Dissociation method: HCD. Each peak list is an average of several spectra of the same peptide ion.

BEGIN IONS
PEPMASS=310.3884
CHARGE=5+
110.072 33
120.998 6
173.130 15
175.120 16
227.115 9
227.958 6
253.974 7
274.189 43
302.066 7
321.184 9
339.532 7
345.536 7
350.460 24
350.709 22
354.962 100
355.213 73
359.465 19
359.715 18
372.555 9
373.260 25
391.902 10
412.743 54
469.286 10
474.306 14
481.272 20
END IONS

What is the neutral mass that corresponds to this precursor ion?
By the relation M = (m/z − 1.00728) × 5, M is 1546.906 Da.

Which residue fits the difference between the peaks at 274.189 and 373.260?
Taking the difference yields 99.071, in agreement with valine (V), residue mass 99.068.

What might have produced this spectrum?
LSRPVRLDHTVVR
Certainty: firm

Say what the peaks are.
274.189 -> y2; 110.072 -> H immonium; 373.260 -> y3; 175.120 -> y1; 173.130 -> a2; 474.306 -> y4; 469.286 -> b8^2+

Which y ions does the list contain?
y1, y2, y3 and y4.

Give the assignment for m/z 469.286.
The signal at m/z 469.286 corresponds to b8^2+, namely the first 8 residues (LSRPVRLD), charge 2+.

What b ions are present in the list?
b8.

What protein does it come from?
HTH-type transcriptional regulator MalT (malT, P06993), residues 7 to 19.